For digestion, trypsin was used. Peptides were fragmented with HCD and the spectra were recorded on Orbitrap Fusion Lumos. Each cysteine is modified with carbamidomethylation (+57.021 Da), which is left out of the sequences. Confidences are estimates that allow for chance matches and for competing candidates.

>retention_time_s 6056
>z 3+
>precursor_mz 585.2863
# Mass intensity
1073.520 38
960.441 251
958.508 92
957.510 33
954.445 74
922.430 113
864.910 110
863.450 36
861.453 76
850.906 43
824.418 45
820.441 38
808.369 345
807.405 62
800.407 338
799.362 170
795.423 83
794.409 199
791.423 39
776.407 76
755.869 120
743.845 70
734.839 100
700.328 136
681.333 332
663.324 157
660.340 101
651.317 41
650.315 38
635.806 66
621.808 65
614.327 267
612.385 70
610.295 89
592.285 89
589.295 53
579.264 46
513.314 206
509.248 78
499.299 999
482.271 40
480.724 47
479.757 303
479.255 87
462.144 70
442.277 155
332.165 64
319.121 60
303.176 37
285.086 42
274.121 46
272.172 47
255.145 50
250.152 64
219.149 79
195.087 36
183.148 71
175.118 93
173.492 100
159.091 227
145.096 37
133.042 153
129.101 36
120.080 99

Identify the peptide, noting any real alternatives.
GHTGGVTALCWDPVQR
Estimated confidence: 0.99

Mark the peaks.
133.042: C(cam) immonium; 159.091: W immonium; 175.118: y(1); 195.087: b(2); 250.152: y(4)++; 274.121: int(LC); 303.176: y(2); 332.165: b(8)-H2O++; 462.144: int(CWD); 480.724: y(7)++; 482.271: y(4)-NH3; 499.299: y(4); 509.248: b(6); 592.285: b(7)-H2O; 610.295: b(7); 614.327: y(5); 663.324: b(8)-H2O; 681.333: b(8); 776.407: b(9)-H2O; 794.409: b(9); 800.407: y(6); 954.445: b(10); 960.441: y(7); 1073.520: y(8)

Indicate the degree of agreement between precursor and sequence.
That is an error of +0.3 ppm, since the calculated m/z is 585.2861.

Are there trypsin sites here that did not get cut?
Count: 0.

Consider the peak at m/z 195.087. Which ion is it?
At m/z 195.087 the ion is b(2), which denotes the first 2 residues (GH), charge 1+.